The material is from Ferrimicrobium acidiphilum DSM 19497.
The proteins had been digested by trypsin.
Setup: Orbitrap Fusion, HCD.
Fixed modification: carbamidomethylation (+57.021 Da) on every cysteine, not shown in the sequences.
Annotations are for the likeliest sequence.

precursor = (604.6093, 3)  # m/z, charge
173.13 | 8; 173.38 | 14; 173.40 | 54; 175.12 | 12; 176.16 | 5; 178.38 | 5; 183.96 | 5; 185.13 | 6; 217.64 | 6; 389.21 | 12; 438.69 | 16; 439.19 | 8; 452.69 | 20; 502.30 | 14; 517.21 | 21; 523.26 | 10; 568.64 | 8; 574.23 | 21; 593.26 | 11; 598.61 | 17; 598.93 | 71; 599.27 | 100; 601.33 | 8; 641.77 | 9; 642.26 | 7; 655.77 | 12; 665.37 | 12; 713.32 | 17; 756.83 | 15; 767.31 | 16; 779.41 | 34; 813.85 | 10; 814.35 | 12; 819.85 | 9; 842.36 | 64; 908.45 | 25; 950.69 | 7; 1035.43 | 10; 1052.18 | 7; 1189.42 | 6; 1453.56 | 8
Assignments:
  175.12 y1
  389.21 y3
  502.30 y4
  665.37 y5
  779.41 y6
  908.45 y7
  523.26 y8^2
  713.32 y11^2
  756.83 y12^2
  813.85 y13^2
  842.36 y14^2
  767.31 b7
  452.69 b8^2
  517.21 b9^2
  574.23 b10^2
  655.77 b11^2
  598.61 p-H2O^3
  598.93 p-NH3^3
  599.27 p-NH3^3+i
Best candidate: KGNSYGCHENYLVDR
Reliability: very strong
Also possible: -
Mass error: +0.2 ppm; Matched intensity: 69%; Bond coverage: 11 of 14; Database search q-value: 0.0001; Protein's organism: Ferrimicrobium acidiphilum; Measured neutral mass: 1810.806 Da